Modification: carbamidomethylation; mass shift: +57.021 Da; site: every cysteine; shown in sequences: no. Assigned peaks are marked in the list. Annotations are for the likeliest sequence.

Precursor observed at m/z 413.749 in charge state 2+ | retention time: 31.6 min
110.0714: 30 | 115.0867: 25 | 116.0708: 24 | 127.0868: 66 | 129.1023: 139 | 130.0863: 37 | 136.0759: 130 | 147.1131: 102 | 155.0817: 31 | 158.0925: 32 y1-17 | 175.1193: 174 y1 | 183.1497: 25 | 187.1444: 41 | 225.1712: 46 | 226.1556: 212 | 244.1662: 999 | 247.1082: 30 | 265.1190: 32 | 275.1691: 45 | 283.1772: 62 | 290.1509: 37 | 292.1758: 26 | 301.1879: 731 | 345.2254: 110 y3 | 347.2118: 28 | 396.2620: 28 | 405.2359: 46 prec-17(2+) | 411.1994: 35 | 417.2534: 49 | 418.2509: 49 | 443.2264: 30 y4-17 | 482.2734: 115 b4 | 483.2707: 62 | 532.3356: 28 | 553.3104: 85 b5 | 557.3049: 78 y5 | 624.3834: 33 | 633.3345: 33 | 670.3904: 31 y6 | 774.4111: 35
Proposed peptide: RLPDAVR [0.99]
Chemical formula: C35H63N13O10 | Calculated monoisotopic mass: 825.4821 Da | Intensity explained: 18% | Bonds covered: 5 of 6 | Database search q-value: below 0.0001 | Protein match: Mycolipanoate synthase (msl3, A0A089QRB9) | Protein's organism: Mycobacterium tuberculosis

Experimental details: Source organism: Mycobacterium tuberculosis H37Rv. Peptides were generated by digestion with trypsin. The peptides were measured on Orbitrap Eclipse.